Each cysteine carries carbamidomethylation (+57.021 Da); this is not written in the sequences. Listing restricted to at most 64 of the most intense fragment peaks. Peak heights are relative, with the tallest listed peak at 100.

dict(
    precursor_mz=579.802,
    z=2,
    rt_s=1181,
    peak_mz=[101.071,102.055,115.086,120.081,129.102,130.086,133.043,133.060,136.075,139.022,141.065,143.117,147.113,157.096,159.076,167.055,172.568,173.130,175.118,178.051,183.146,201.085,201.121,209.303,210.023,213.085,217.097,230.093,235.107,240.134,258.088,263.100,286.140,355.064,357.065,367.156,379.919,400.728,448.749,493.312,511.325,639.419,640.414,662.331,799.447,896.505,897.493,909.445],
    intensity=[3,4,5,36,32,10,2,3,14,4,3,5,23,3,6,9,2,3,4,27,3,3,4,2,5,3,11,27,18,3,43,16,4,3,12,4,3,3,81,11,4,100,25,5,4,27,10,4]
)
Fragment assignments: imm(F) (120.081) | y(1)-H2O (129.102) | y(1)-NH3 (130.086) | imm(C(cam)) (133.043) | y(1) (147.113) | internal DP (213.085) | internal PC-CO (230.093) | a(2) (235.107) | internal PC (258.088) | b(2) (263.100) | y(8)(2+) (448.749) | internal PPIGK (493.312) | y(6) (639.419) | y(7) (799.447) | y(8) (896.505)
Sequence: FDPCPPIGKK
Probability: 0.90
PTMs: only the fixed ones
Elemental formula: C53H83N13O14S
Bond coverage: 4 of 9
Source protein: Protein CotJA (cotJA, Q45536)
Position in protein: 20-29
Taxon: Bacillus subtilis
Measured neutral mass: 1157.589 Da

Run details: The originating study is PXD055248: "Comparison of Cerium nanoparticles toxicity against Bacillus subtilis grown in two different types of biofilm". Sample origin: Bacillus subtilis. Proteins were digested with trypsin. Measurements were performed with Q Exactive as the instrument.